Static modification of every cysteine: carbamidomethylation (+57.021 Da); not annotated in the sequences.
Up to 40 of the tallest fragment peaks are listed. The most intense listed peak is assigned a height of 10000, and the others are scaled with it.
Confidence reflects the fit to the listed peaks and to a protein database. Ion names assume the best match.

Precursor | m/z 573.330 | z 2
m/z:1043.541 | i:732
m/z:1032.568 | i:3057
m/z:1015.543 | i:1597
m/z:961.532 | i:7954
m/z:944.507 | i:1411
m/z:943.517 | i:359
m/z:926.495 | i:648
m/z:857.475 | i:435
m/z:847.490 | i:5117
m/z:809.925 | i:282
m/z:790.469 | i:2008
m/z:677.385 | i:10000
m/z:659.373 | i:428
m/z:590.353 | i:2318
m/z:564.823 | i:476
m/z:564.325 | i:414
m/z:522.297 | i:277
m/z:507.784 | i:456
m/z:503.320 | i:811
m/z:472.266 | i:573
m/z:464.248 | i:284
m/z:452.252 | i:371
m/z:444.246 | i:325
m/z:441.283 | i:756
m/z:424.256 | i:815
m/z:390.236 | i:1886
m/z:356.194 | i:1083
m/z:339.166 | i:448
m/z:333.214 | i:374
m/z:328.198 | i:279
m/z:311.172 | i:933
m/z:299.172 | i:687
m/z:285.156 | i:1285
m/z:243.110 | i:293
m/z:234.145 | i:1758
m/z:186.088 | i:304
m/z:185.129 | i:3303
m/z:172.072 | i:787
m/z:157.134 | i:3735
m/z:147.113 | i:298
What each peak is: y(1)+ +K = 147.113 | y(2)+ +S = 234.145 | y(3)+ +V = 333.214 | y(4)+ +G = 390.236 | y(5)+ +L = 503.320 | y(6)+ +S = 590.353 | y(7)+ +S = 677.385 | y(8)+ +L = 790.469 | y(9)+ +G = 847.490 | y(10)+ +N = 961.532 | y(11)+ +A = 1032.568 | b(2)+ +LA = 185.129 | b(3)+ +N = 299.172 | b(4)+ +G = 356.194 | y(7)-H2O+ = 659.373 | y(10)-H2O+ = 943.517 | y(10)-NH3+ = 944.507 | y(10)-H2O++ = 472.266 | y(11)-NH3+ = 1015.543 | y(11)-H2O++ = 507.784 | b(4)-NH3+ = 339.166 | b(5)-NH3+ = 452.252 | a(2)+ = 157.134 | a(4)+ = 328.198 | p-H2O++ = 564.325 | p-NH3++ = 564.823 | internal NG = 172.072 | internal AN = 186.088 | internal ANG = 243.110 | internal NGL = 285.156
Interpretation: LANGLSSLGVSK (very strong)
Formula: C49H88N14O17 | Intensity explained: 91% | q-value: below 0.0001 | Source protein: Acetate--CoA ligase (acsA2, A0A0D8FRT3) | Protein's organism: Ferrimicrobium acidiphilum

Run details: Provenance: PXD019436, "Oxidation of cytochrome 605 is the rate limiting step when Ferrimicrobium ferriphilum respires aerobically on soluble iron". The sample was obtained from Ferrimicrobium acidiphilum DSM 19497. Recorded for this sample: strain: DSM 19497; material: cells. The proteins were cleaved with trypsin. Spectra were recorded on Orbitrap Fusion using HCD fragmentation.